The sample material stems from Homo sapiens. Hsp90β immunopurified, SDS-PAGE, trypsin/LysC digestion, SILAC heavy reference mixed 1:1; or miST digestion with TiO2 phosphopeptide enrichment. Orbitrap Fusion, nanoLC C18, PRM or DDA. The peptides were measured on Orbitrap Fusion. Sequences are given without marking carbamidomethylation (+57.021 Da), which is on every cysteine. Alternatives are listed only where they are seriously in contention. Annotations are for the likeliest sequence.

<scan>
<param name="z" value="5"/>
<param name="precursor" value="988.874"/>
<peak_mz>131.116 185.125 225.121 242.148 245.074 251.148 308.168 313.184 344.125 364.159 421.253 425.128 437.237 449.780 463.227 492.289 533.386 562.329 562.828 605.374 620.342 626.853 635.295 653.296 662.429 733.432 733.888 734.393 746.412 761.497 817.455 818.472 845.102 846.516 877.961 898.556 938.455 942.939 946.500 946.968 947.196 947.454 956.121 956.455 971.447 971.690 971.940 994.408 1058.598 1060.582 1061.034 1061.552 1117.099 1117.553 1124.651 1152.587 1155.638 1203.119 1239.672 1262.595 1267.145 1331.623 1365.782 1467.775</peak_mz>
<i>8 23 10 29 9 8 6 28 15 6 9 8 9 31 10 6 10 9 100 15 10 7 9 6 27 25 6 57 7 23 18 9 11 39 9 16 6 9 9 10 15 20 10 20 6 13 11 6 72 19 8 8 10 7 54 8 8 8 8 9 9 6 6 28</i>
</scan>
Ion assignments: 562.828 (y9 2+), 1058.598 (b10), 734.393 (y12 2+), 1124.651 (y9), 846.516 (b8), 449.780 (y7 2+), 242.148 (b2), 1467.775 (y12), 313.184 (b3), 662.429 (y5), 733.432 (b7), 761.497 (y6), 185.125 (y1), 898.556 (y7), 344.125 (internal PMD), 845.102 (y23 3+), 463.227 (internal HLPD), 225.121 (b2-NH3), 620.342 (y10 2+), 533.386 (y4), 946.500 (y16 2+), 1267.145 (y23 2+), 877.961 (y15 2+), 245.074 (internal ED), 421.253 (internal LGLH), 437.237 (internal PPLE), 1203.119 (y21 2+), 251.148 (internal LH), 1239.672 (y10), 1152.587 (y20 2+), 1155.638 (b11), 626.853 (b12 2+), 1365.782 (b13), 308.168 (internal GLH), 364.159 (internal PEH)
Suggested sequence: IQALGLHLPDPPLES[Phospho]EDEDEEGATALNNHSSIPMDPEHVELVK[Label:13C(6)15N(2)]R[Label:13C(6)15N(4)] [near certain, 98%]
Modified residues: phosphorylation on S15, a heavy SILAC label on K43 and a heavy SILAC label on R44
Molecular formula: C196[13C]12H330N51[15N]6O77PS
Theoretical neutral mass: 4939.3342 Da
Share of listed intensity explained: 71%
Backbone bonds with an ion: 21 of 43
Residues whose order the peaks leave open: I1-Q2, L4-H7, P9-D10, E14-E21, G22-A23, A25-N28, S30-I32, P33-M34, P36-E37, L41-K43